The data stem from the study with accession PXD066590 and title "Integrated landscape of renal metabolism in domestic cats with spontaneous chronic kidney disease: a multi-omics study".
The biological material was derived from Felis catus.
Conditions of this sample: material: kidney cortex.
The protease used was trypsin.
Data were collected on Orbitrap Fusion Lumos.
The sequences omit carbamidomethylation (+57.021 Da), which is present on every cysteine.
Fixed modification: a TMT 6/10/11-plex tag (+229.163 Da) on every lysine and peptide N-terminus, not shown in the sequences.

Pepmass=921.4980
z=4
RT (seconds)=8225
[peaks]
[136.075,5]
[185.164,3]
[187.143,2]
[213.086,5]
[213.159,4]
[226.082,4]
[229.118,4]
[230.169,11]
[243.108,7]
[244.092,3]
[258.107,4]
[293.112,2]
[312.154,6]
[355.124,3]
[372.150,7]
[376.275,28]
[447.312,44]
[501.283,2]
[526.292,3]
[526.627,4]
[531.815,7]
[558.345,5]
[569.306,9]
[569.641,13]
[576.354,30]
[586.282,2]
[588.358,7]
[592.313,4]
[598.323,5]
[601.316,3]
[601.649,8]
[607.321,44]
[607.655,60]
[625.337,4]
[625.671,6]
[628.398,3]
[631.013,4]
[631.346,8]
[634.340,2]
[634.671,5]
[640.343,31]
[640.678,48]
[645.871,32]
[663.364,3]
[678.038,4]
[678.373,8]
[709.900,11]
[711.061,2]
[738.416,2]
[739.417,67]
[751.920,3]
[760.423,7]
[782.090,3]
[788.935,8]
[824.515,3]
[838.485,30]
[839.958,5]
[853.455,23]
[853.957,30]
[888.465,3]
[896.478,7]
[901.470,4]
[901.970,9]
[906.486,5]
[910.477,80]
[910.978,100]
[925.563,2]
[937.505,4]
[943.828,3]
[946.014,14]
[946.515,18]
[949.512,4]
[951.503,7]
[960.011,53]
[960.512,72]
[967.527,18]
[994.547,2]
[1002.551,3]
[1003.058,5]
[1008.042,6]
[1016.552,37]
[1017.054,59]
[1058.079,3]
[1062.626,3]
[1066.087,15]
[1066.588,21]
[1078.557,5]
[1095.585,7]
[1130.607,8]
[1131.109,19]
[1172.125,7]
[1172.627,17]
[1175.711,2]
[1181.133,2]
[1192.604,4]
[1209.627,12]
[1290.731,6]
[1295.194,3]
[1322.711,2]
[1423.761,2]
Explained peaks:
- 136.075: Y immonium
- 185.164: internal VL-CO
- 213.159: internal VL
- 229.118: internal ID
- 230.169: cleaved tag
- 243.108: internal NQ
- 244.092: internal DQ
- 258.107: internal QE
- 293.112: internal YE
- 372.150: internal NQE
- 376.275: y1
- 447.312: y2
- 526.292: b12+++
- 526.627: b12+++ iso1
- 531.815: b7++
- 558.345: y3-H2O
- 569.306: b13+++
- 569.641: b13+++ iso1
- 576.354: y3
- 588.358: b8++
- 607.321: b14+++
- 607.655: b14+++ iso1
- 628.398: b3
- 640.343: b15+++
- 640.678: b15+++ iso1
- 645.871: b9++
- 678.038: b16+++
- 678.373: b16+++ iso1
- 709.900: b10++
- 711.061: b17+++
- 739.417: y4
- 760.423: b11++
- 788.935: b12++
- 824.515: b5
- 838.485: y5
- 853.455: b13++
- 853.957: b13++ iso1
- 901.470: b14-H2O++
- 901.970: b14-NH3++
- 910.477: b14++
- 910.978: b14++ iso1
- 925.563: b6
- 949.512: y6-H2O
- 951.503: b15-NH3++
- 960.011: b15++
- 960.512: b15++ iso1
- 967.527: y6
- 1008.042: b16-NH3++
- 1016.552: b16++
- 1017.054: b16++ iso1
- 1062.626: b7
- 1066.087: b17++
- 1066.588: b17++ iso1
- 1078.557: y7-NH3
- 1095.585: y7
- 1130.607: b18++
- 1131.109: b18++ iso1
- 1172.125: b19-H2O++
- 1172.627: b19-NH3++
- 1175.711: b8
- 1181.133: b19++
- 1192.604: y8-NH3
- 1209.627: y8
- 1290.731: b9
- 1322.711: y9
- 1423.761: y10
Putative peptide: LERPVTHIDQTGENVLVETLNQEVYEAK
Confidence in the match: 0.99
Runners-up: none
Modified residues: only the fixed ones | Calculated mass: 3681.9619 Da | From protein: Amine oxidase (MAOB, A0ABI7VS46) | Species: Felis catus